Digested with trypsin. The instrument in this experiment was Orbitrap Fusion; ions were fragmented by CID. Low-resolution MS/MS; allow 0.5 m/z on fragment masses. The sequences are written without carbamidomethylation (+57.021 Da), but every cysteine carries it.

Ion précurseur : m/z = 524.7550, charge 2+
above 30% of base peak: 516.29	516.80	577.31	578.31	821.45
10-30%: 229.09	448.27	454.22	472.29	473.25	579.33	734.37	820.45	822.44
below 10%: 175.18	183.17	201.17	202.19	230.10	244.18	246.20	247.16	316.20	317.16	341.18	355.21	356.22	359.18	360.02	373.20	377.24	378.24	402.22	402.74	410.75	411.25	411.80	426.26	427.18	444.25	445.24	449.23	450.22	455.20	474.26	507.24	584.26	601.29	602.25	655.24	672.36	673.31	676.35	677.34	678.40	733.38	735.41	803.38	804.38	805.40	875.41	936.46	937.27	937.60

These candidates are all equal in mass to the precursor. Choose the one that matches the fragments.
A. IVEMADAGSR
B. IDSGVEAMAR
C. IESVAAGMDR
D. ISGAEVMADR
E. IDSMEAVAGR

B

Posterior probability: 99%
Peak labels: 577.31 y5+, 229.09 b2+, 472.29 b5+, 820.45 y8+, 448.27 y4+, 454.22 b5-H2O+, 377.24 y3+, 246.20 y2+, 359.18 y3-H2O+, 201.17 a2+, 316.20 b3+, 601.29 b6+, 733.38 y7+, 355.21 b4-H2O+, 676.35 y6+, 175.18 y1+, 373.20 b4+, 672.36 b7+, 444.25 a5+, 360.02 y3-H2O+ iso1